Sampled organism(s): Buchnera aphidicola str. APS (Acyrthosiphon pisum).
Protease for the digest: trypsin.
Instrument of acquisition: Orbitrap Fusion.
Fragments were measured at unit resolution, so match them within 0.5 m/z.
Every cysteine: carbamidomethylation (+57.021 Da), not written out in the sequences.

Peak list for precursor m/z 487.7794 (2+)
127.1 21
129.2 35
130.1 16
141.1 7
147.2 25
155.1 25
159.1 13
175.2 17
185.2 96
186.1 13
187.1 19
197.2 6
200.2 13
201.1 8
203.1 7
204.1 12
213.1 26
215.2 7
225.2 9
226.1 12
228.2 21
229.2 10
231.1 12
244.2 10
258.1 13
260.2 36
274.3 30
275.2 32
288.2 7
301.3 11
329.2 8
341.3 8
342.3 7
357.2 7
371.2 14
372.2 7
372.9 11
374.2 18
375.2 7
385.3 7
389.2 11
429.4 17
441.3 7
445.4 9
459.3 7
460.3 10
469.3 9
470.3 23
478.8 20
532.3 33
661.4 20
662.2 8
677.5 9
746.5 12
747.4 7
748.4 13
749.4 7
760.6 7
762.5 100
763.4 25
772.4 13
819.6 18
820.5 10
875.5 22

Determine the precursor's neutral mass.
Result 973.544 Da; calc: (m/z − 1.00728) × 2.

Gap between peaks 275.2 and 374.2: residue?
Spacing 99.0 -> valine (V), residue mass 99.1.

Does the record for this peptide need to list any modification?
The answer is no.

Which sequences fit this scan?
{"VLTESAVAGK": "99%"}

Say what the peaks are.
147.2  y1
204.1  y2
275.2  y3
374.2  y4
445.4  y5
532.3  y6
661.4  y7
762.5  y8
875.5  y9
213.1  b2
129.2  y1-18
187.1  y2-17
357.2  y4-17
185.2  a2
478.8  precursor-18^2
375.2  y4 13C
662.2  y7 13C
763.4  y8 13C

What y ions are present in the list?
y1, y2, y3, y4, y5, y6, y7, y8 and y9.

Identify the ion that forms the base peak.
Peak m/z 762.5 -> y8: the last 8 residues (TESAVAGK), charge 1+.

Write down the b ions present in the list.
b2.

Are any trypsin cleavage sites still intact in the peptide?
There are none.